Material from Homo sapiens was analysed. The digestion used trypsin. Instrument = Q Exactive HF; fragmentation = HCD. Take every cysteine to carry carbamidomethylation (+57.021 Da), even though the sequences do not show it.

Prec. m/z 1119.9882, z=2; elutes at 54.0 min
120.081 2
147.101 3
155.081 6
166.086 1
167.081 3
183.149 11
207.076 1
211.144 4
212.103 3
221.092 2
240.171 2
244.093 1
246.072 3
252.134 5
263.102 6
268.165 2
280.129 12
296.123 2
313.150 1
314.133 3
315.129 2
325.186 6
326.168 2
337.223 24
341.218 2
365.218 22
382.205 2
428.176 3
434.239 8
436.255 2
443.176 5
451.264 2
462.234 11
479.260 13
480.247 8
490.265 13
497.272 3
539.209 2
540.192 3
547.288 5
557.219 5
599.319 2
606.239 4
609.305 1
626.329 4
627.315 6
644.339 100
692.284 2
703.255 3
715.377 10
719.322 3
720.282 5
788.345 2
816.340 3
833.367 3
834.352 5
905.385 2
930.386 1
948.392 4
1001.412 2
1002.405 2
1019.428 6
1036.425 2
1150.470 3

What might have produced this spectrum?
  NPTDEYLDAMMNEAPGPINF (near certain)

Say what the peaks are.
* 120.08 = imm. F
* 155.08 = int PG
* 166.09 = y1
* 183.15 = int PI-CO
* 211.14 = int PI
* 212.10 = b2
* 244.09 = int NE
* 252.13 = int PGP
* 263.10 = y2-NH3
* 268.17 = int GPI
* 280.13 = y2
* 296.12 = b3-NH3
* 313.15 = b3
* 314.13 = int PTD
* 315.13 = int NEA
* 325.19 = int PIN
* 365.22 = int PGPI
* 382.21 = int GPIN
* 428.18 = b4
* 443.18 = int PTDE
* 479.26 = int PGPIN
* 490.27 = y4
* 539.21 = b5-H2O
* 540.19 = b5-NH3
* 547.29 = y5
* 557.22 = b5
* 606.24 = int PTDEY
* 627.32 = y6-NH3
* 644.34 = y6
* 692.28 = a6
* 703.26 = b6-NH3
* 715.38 = y7
* 719.32 = int PTDEYL
* 720.28 = b6
* 816.34 = b7-NH3
* 833.37 = b7
* 930.39 = b8-H2O
* 948.39 = b8
* 1001.41 = b9-H2O
* 1002.41 = b9-NH3
* 1019.43 = b9
* 1150.47 = b10

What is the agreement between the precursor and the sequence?
By calculation the m/z is 1119.9877, which means an error of +0.4 ppm.

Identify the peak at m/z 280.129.
Assignment for m/z 280.129: y2, i.e. the last 2 residues (NF), charge 1+.